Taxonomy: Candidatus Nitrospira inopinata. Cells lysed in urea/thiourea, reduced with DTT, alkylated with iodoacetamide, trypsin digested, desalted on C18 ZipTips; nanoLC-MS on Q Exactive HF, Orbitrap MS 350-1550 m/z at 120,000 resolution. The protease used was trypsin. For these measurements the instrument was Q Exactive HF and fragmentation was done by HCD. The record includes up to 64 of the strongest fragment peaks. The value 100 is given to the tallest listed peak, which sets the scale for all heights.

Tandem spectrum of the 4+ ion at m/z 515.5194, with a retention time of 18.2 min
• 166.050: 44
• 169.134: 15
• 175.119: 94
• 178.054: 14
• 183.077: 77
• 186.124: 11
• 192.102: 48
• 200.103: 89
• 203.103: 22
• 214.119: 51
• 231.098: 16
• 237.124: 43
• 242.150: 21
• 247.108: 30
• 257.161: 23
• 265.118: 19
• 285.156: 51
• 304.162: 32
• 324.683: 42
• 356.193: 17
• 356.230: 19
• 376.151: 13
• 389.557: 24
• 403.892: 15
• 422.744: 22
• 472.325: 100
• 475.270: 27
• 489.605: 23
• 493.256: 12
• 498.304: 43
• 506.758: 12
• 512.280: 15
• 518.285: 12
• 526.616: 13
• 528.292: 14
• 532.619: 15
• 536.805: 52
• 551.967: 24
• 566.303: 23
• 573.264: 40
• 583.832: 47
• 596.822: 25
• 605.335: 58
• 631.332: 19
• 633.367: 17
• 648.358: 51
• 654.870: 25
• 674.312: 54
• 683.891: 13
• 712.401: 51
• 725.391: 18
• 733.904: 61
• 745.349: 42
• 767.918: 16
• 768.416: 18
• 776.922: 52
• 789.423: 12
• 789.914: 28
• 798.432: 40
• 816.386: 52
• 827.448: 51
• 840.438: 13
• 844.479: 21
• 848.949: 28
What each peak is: 175.119 = y1, 183.077 = b2-NH3, 200.103 = b2, 203.103 = int(TE-CO), 231.098 = int(TE), 237.124 = int(YT-CO), 247.108 = int(YT-H2O), 265.118 = int(YT), 324.683 = y5++, 403.892 = y10+++, 422.744 = y7++, 489.605 = y13+++, 528.292 = y9-NH3++, 532.619 = y14+++, 536.805 = y9++, 566.303 = y15+++, 596.822 = y10-NH3++, 605.335 = y10++, 631.332 = y5-NH3, 648.358 = y5, 654.870 = y11++, 725.391 = y13-NH3++, 733.904 = y13++, 789.423 = y14-H2O++, 789.914 = y14-NH3++, 798.432 = y14++, 827.448 = y7-NH3, 840.438 = y15-NH3++, 844.479 = y7, 848.949 = y15++
Putative IDs:
- AQYTEGTVHGK(carb)PVPGYRR (85%)
PTMs: carbamylation on K11 | Chemical formula: C90H139N29O27 | Monoisotopic mass: 2058.0395 Da | Precursor mass error: +4.4 ppm | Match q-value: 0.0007 | Taxon: Candidatus Nitrospira | Observed mass: 2058.048 Da